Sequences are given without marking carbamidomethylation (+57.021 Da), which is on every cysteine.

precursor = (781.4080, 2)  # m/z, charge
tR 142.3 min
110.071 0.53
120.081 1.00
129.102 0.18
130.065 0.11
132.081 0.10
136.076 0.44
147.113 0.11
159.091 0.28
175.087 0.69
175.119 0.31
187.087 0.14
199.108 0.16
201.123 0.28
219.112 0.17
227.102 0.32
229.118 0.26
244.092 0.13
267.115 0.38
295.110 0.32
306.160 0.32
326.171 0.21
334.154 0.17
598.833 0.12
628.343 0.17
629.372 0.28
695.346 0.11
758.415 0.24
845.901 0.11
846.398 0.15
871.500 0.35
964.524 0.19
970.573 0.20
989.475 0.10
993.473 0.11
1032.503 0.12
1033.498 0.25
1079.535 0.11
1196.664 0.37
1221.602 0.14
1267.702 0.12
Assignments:
136.076: imm(Y)
267.115: a2
1196.664: y11
871.500: y8
295.110: b2
175.119: y1
629.372: y6
758.415: y7
326.171: PEV internal
970.573: y9
598.833: y11++
1267.702: y12
Putative peptide: YMAPEVLEGAVNLR, probability 99%
Modified residues: none | Intensity explained: 34% | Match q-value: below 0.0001 | Source protein: Bone morphogenetic protein receptor type-2 (BMPR2, Q13873) | Position in protein: 382-395 | Residues whose order the peaks leave open: Y1-M2, P4-E5, G9-L13

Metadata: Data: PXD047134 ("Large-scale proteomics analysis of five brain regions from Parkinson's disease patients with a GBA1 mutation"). The biological material was derived from Homo sapiens. Proteins were cut into peptides with trypsin. The spectra come from Q Exactive HF, and fragmentation was by HCD.